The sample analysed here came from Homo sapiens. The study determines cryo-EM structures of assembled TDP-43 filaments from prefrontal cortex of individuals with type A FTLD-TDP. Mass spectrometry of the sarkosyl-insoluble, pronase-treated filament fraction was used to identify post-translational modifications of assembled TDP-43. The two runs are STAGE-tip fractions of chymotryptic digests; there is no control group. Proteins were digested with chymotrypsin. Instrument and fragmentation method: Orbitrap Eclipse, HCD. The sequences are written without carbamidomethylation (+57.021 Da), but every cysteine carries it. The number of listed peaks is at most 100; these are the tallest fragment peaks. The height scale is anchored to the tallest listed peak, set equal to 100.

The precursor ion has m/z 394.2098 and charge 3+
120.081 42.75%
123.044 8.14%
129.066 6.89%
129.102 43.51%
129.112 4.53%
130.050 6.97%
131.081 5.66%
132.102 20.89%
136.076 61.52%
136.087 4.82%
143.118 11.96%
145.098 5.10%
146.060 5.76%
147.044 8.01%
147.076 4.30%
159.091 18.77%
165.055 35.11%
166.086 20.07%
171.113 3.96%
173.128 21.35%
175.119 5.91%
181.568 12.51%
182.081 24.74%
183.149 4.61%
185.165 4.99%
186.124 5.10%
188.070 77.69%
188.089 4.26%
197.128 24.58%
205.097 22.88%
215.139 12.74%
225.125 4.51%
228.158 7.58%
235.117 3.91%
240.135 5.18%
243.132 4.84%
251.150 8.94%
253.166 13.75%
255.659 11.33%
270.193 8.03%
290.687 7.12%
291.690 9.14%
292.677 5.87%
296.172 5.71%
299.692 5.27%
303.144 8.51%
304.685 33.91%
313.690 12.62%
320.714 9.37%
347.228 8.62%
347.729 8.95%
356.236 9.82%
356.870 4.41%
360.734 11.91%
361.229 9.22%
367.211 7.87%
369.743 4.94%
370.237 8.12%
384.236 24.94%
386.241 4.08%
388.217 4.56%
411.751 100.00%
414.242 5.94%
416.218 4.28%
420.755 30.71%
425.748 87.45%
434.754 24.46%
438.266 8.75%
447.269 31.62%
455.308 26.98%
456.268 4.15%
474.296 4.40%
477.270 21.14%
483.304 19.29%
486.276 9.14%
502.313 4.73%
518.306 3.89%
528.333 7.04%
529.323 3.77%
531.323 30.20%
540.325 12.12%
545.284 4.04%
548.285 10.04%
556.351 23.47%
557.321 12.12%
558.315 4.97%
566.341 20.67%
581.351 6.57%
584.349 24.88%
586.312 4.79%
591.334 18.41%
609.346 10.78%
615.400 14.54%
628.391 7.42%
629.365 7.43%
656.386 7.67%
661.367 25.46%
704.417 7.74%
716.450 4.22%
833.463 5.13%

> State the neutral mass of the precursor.
The neutral mass is 1179.608 Da, from (m/z − 1.00728) × 3.

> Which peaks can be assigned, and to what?
182.081  y1 +Y
243.132  b2 +EI
313.690  b5++ +ARR
434.754  b7++ +LE
225.125  b2-H2O
609.346  b5-NH3
304.685  b5-H2O++
361.229  b6-H2O++
425.748  b7-H2O++
215.139  a2
129.112  R immonium
136.076  Y immonium

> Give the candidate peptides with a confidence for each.
1) EIARRLEMY (prob. 0.98)

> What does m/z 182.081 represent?
Ion y1 is the peak at m/z 182.081: the last residue (Y), charge 1+.